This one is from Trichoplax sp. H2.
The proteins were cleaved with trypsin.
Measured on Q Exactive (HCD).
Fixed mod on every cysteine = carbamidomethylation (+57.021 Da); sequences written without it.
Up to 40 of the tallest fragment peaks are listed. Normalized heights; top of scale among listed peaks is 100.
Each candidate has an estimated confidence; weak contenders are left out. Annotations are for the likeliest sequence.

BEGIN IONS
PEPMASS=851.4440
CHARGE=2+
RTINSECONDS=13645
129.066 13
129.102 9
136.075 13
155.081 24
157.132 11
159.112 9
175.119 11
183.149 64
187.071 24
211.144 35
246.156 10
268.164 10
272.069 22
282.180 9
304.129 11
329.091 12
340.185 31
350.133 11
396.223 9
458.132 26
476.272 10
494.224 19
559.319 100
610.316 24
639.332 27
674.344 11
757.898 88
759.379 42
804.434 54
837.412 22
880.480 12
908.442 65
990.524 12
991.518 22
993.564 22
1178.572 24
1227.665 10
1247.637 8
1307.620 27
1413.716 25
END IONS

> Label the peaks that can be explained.
175.119 [y1 +R], 559.319 [y5], 674.344 [y6 +D], 837.412 [y7 +Y], 908.442 [y8 +A], 1178.572 [y11 +GNV], 1307.620 [y12 +E], 759.379 [y14++ +PI], 282.180 [b3 +ALP], 157.132 [a2], 340.185 [internal PIE], 350.133 [internal AYD], 610.316 [internal PIEGNV], 136.075 [imm. Y]

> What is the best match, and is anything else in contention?
ALPIEGNVAYDPISSR, high, 99%

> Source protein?
TNFR-Cys domain-containing protein (TRIADDRAFT_51343, B3RIJ8, Trichoplax adhaerens), residues 5932 to 5947.

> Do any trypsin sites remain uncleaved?
No site was missed.

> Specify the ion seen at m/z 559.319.
The peak at m/z 559.319 belongs to y5, i.e. the last 5 residues (PISSR), charge 1+.

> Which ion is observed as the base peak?
The peak at m/z 559.319 is the ion y5, which here means the last 5 residues (PISSR), charge 1+.